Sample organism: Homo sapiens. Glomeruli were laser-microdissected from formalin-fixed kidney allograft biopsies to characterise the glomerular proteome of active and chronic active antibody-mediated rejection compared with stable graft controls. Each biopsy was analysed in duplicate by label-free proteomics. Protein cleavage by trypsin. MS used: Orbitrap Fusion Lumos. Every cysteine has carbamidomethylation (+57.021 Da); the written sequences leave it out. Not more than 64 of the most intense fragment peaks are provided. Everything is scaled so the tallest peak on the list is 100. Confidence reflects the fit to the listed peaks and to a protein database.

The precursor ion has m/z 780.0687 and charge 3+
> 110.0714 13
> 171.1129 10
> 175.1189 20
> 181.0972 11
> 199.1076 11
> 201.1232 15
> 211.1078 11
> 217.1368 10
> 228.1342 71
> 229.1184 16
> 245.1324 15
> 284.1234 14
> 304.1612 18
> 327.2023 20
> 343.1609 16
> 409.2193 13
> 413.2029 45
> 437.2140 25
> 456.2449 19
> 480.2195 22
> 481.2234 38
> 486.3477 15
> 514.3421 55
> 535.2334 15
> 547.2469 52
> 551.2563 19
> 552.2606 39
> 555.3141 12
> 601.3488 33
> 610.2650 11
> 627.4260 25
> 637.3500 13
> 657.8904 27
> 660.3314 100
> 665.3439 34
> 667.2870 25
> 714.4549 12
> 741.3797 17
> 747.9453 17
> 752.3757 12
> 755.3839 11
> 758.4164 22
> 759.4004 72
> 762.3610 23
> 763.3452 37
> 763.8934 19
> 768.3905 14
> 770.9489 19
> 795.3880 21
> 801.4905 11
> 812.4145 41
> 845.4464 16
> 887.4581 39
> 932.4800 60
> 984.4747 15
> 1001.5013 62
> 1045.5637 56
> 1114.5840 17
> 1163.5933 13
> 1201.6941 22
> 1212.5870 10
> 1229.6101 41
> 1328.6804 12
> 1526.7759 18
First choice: LNVEVDAAPTVDLNQVLNET(fo)R - 90%
Precursor mass error: +1.3 ppm; Share of listed intensity explained: 51%; From protein: Keratin, type I cuticular Ha3-I (KRT33A, O76009); Protein positions: 209-229; Residues the ladder does not order: L1-N2, D6-A7, P9-T10, N18-E19
Matched peaks:
175.1189 → y1
304.1612 → y2
547.2469 → y4
660.3314 → y5
759.4004 → y6
887.4581 → y7
1001.5013 → y8
1114.5840 → y9
1229.6101 → y10
1328.6804 → y11
1526.7759 → y13
763.8934 → y13 2+
228.1342 → b2
327.2023 → b3
456.2449 → b4
555.3141 → b5
741.3797 → b7
812.4145 → b8
984.4747 → y8-NH3
1212.5870 → y10-NH3
755.3839 → y13-NH3 2+
211.1078 → b2-NH3
795.3880 → b8-NH3
171.1129 → int PT-CO
181.0972 → int PT-H2O
199.1076 → int PT
201.1232 → int TV
229.1184 → int VE
343.1609 → int NVE
413.2029 → int PTVD